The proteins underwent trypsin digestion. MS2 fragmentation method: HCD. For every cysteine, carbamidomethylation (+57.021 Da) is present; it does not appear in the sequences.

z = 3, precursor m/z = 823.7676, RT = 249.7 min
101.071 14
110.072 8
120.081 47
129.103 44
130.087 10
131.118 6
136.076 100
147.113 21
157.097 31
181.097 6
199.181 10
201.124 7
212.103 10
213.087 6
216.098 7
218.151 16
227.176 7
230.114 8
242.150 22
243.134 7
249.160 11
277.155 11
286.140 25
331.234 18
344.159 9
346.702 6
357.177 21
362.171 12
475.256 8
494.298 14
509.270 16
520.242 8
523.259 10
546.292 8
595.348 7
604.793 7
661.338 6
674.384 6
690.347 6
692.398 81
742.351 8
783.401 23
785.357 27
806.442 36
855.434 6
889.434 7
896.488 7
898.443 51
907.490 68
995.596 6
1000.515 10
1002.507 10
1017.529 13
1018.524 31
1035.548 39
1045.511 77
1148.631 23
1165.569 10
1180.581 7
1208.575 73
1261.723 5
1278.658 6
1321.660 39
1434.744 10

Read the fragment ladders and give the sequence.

The precursor's neutral mass is 2468.281 Da, given m/z 823.7676 and charge 3+.

y series, reading in from the C-terminus, initial value water plus a proton (19.018):
y1 147.113: +128.095 = K
y2 218.151: +71.038 = A
y3 331.234: +113.083 = L/I
y4 494.298: +163.064 = Y
y5 595.348: +101.050 = T
y6 692.398: +97.050 = P
y7 806.442: +114.044 = N
y8 907.490: +101.048 = T
y9 1035.548: +128.058 = Q
y10 1148.631: +113.083 = L/I
y11 1261.723: +113.092 = L/I
Intact peptide (MH+) less the final y ion: 1207.57 = a gap (residues unknown)

Reading the b ions from the N-terminus, with a proton (1.007) as the start:
b 157.097: +156.090 = maybe R, or G + V; order not shown
b 286.140: +129.043 = E
b 357.177: +71.037 = A
b 520.242: +163.065 = Y
b 785.357: +265.115 = maybe H + Q; order not shown
b 898.443: +113.086 = L/I
b 1045.511: +147.068 = F
b 1208.575: +163.064 = Y
b 1321.660: +113.085 = L/I
b 1434.744: +113.084 = L/I

Partial sequence: (156.090 Da)EAY(265.115 Da)LFYLLQTNPTYLAK. Any L could be I.

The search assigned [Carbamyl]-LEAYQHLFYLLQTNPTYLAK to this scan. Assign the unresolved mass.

156.090 Da is [Carbamyl]-L, whose residues add up to 156.090.
265.115 Da is QH, whose residues add up to 265.117.
Its calculated mass is 2468.274 Da, and the precursor gives 2468.281.

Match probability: 0.99
What each peak is: 101.07 [Q immonium], 110.07 [H immonium], 120.08 [F immonium], 129.10 [a(1)], 130.09 [y(1)-NH3], 136.08 [Y immonium], 147.11 [y(1)], 157.10 [b(1)], 199.18 [int. LL-CO], 201.12 [y(2)-NH3], 212.10 [int. NP], 216.10 [int. TN], 218.15 [y(2)], 227.18 [int. LL], 230.11 [int. QT], 242.15 [int. LQ], 249.16 [int. YL-CO], 277.16 [int. YL], 286.14 [b(2)], 331.23 [y(3)], 344.16 [int. QTN], 346.70 [y(6)++], 357.18 [b(3)], 362.17 [int. PTY], 475.26 [int. PTYL], 494.30 [y(4)], 509.27 [y(9)-H2O++], 520.24 [b(4)], 523.26 [b(8)++], 546.29 [int. PTYLA], 595.35 [y(5)], 604.79 [b(9)++], 661.34 [b(10)++], 674.38 [y(6)-H2O], 692.40 [y(6)], 785.36 [b(6)], 806.44 [y(7)], 898.44 [b(7)], 907.49 [y(8)], 1017.53 [y(9)-H2O], 1018.52 [y(9)-NH3], 1035.55 [y(9)], 1045.51 [b(8)], 1148.63 [y(10)], 1180.58 [a(9)], 1208.58 [b(9)], 1261.72 [y(11)], 1321.66 [b(10)], 1434.74 [b(11)]